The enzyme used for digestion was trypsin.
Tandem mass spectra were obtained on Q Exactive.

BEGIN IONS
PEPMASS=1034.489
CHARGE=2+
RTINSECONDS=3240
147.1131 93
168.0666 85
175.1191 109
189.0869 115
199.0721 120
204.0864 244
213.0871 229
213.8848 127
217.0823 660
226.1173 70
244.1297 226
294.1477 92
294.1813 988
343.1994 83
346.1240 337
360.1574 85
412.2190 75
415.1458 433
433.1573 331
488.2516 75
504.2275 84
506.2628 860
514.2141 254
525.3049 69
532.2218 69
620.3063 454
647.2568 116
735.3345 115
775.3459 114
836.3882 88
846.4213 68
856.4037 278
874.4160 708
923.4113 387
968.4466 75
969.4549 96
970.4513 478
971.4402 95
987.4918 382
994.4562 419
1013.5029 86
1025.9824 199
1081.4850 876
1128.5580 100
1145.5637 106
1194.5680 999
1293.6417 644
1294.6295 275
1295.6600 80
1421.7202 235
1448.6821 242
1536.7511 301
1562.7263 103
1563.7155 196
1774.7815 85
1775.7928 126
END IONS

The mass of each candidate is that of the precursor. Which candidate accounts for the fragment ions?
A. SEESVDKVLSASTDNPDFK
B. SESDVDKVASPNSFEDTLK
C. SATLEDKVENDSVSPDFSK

Selected: A, SEESVDKVLSASTDNPDFK.

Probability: 99%
Annotated peaks: [(1194.5680, "y11"), (294.1813, "y2"), (1081.4850, "y10"), (506.2628, "y4"), (874.4160, "b8"), (217.0823, "b2"), (1293.6417, "y12"), (620.3063, "y5"), (415.1458, "b4-H2O"), (994.4562, "y9"), (923.4113, "y8"), (987.4918, "b9"), (346.1240, "b3"), (433.1573, "b4"), (1536.7511, "y14"), (856.4037, "b8-H2O"), (514.2141, "b5-H2O"), (1448.6821, "b14"), (1421.7202, "y13"), (213.0871, "internal-PD"), (244.1297, "internal-DK"), (1025.9824, "precursor-NH3²⁺"), (1775.7928, "b17 M+1"), (199.0721, "b2-H2O"), (647.2568, "b6"), (735.3345, "y6"), (189.0869, "a2"), (775.3459, "b7"), (1145.5637, "b11"), (1562.7263, "b15"), (1128.5580, "b11-NH3"), (147.1131, "y1"), (836.3882, "y7"), (1774.7815, "b17"), (360.1574, "internal-PDF"), (504.2275, "a5"), (343.1994, "internal-VDK"), (488.2516, "y4-H2O"), (532.2218, "b5"), (846.4213, "a8")]